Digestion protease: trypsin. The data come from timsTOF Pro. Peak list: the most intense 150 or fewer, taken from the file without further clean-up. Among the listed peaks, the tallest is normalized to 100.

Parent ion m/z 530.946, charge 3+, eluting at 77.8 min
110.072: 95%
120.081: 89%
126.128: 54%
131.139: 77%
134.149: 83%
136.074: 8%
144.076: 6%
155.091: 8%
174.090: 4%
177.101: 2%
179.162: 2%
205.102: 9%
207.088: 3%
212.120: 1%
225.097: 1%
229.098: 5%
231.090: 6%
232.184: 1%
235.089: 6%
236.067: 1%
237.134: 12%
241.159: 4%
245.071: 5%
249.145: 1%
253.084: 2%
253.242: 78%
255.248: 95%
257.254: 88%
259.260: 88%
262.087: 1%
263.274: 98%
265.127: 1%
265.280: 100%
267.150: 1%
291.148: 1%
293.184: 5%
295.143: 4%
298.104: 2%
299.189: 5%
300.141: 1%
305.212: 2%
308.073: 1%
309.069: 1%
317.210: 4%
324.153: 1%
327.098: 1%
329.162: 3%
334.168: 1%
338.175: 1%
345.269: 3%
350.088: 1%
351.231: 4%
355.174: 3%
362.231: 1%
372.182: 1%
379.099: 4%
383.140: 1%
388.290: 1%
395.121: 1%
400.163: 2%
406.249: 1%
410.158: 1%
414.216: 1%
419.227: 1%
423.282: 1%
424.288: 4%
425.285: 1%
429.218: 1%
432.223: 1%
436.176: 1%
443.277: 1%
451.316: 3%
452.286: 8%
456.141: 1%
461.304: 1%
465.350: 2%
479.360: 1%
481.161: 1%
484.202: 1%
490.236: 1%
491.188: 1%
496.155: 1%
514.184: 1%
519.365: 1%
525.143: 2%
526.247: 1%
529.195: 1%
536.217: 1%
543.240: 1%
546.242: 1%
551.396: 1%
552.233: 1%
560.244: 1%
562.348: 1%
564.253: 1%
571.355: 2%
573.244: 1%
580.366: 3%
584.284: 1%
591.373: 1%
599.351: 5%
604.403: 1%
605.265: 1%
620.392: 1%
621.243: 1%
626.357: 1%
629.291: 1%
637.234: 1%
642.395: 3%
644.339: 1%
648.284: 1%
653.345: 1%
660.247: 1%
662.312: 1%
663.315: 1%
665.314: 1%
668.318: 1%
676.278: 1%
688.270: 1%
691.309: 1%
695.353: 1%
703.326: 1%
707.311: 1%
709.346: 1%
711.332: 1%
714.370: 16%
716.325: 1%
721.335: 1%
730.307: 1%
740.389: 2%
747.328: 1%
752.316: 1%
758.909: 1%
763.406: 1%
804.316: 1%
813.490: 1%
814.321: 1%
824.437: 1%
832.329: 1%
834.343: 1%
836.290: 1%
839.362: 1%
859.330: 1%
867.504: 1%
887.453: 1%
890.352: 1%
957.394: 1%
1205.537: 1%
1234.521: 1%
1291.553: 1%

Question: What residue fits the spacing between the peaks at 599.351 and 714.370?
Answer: Measured gap 115.019 versus residue mass 115.027: a match to aspartate (D).

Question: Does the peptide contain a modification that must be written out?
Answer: Yes. Mods: a TMTpro tag on the N-terminus, carbamidomethylation on C5 and a TMTpro tag on K7.

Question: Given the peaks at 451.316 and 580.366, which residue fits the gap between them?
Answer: The gap equals 129.050 and corresponds to glutamate (E), which has a residue mass of 129.043.

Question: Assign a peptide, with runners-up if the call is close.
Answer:
1) [TMTpro]-FFDHC[Carbamidomethyl]EK[TMTpro] - high

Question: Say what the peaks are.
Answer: 110.072 H immonium, 120.081 F immonium, 134.149 reporter ion, 131.139 reporter ion, 126.128 reporter ion, 714.370 b3, 452.286 b1, 599.351 b2, 424.288 a1, 580.366 y2, 451.316 y1, 571.355 a2, 305.212 tag ion, 740.389 y3, 400.163 internal FDH, 562.348 y2-H2O

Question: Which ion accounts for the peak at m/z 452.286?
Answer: m/z 452.286 represents b1, namely the first residue (F), charge 1+.

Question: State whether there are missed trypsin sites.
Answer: None.